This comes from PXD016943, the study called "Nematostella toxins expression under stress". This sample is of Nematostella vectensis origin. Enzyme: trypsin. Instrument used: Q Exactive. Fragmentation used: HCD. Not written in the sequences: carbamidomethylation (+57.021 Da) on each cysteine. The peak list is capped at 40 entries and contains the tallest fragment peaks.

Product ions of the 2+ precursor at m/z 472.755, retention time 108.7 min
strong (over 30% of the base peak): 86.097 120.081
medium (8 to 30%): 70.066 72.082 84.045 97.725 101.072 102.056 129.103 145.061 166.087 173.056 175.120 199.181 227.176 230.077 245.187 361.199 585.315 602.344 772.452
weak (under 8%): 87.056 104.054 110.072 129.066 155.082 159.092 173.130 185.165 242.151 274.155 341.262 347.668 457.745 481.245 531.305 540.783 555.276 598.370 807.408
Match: (carb)-EGLQIWR (probable)
PTMs: carbamylation on the N-terminus | Molecular formula: C42H65N13O12 | Bond coverage: 5 of 6 | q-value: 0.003
Ion assignments: y1 175.120, y2 361.199, y4 602.344, y6 772.452, b1 173.056, b2 230.077, y4-17 585.315, a1 145.061, int LQ 242.151, Imm-E-18 84.045, Imm-L/I 86.097, Imm-Q 101.072, Imm-E 102.056, Imm-W 159.092